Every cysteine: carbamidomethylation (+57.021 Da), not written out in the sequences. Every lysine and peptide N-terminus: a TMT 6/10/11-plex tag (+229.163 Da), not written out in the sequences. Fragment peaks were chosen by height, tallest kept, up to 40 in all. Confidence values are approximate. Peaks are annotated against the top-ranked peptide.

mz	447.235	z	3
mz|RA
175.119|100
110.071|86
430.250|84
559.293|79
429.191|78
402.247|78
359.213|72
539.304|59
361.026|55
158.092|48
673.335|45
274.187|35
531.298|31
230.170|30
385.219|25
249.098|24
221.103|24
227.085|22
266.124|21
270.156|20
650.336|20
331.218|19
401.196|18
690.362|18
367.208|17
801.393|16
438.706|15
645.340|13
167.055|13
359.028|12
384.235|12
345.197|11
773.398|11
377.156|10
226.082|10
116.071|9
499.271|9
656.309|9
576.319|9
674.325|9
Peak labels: y1 (175.119); y2 (274.187); y3 (402.247); y4 (539.304); y4²⁺ (270.156); b1 (359.213); b2 (430.250); b3 (559.293); b4 (673.335); b5 (801.393); y1-NH3 (158.092); y3-H2O (384.235); y3-NH3 (385.219); y5-NH3 (650.336); b4-NH3 (656.309); a1 (331.218); a3 (531.298); a4 (645.340); a5 (773.398); int. QH (266.124); imm H (110.071); whole tag (230.170)
Putative IDs: {"EAENQHQVR": "99%"}
PTMs: only the fixed ones
Calculated mass: 1338.6843 Da
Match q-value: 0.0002
From protein: Long-chain fatty acid transport protein 4 (SLC27A4, Q6P1M0)
Position in protein: 348-356
Neutral mass: 1338.683 Da
Order not shown by the fragments: none

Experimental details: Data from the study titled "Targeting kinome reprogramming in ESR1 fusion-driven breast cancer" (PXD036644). The study covers Homo sapiens and Mus musculus. Sample details: material: patient-derived xenograft tumor; clinical group: ER-positive breast cancer; fraction: 04. Protein digestion was performed with trypsin. Fragmentation by HCD; spectra measured on LTQ Orbitrap.